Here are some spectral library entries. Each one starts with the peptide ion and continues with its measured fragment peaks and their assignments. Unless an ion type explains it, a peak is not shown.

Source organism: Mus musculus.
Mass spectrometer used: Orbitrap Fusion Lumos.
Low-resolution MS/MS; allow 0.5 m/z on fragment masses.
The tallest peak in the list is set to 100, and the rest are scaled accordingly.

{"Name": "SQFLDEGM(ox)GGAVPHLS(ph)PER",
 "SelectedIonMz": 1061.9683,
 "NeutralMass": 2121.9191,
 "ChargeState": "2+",
 "peak_list": [[175.21, 41, "y1"], [199.11, 23, "b2-NH3"], [216.14, 71, "b2"], [345.18, 12, "b3-H2O"], [346.11, 14, "b3-NH3"], [363.20, 36, "b3"], [401.24, 51, "y3"], [470.31, 21, "y4-H3PO4"], [568.30, 15, "y4"], [800.39, 13, "y6-H2O"], [817.42, 100, "y7-H3PO4"], [818.43, 38, "y6"], [915.34, 14, "y7"], [916.44, 24, "y8-H3PO4"], [964.39, 15, "b9-NH3"], [1044.68, 16, "y10-H3PO4"]]}
Est. probability: 0.99

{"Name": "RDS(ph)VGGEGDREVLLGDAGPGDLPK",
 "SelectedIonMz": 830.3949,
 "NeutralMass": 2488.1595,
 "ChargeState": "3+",
 "peak_list": [[129.16, 20, "a1 or y1-H2O"], [147.07, 20, "y1"], [226.22, 22, "y2-H2O"], [244.17, 100, "y2"], [272.19, 23, "b2"], [341.19, 13, "b3-H3PO4"], [357.23, 17, "y3"], [439.14, 6, "b3"], [440.27, 15, "b4-H3PO4"], [609.38, 7, "y6-NH3"], [626.35, 8, "y6 or y13++"], [652.27, 7, "b6"], [683.34, 12, "y7 or b7-H3PO4"], [754.33, 11, "y8"], [798.12, 59, "parent-H3PO4+++"], [819.71, 74, "b16-H3PO4++"], [868.56, 19, "b16++"], [883.58, 29, "b18-H3PO4++"], [932.72, 10, "b18++"], [1017.89, 61, "b21-H3PO4++"], [1060.81, 14, "y22-H3PO4++"], [1066.87, 11, "b21++"], [1074.84, 17, "b22-H3PO4++"]]}
Est. probability: 0.99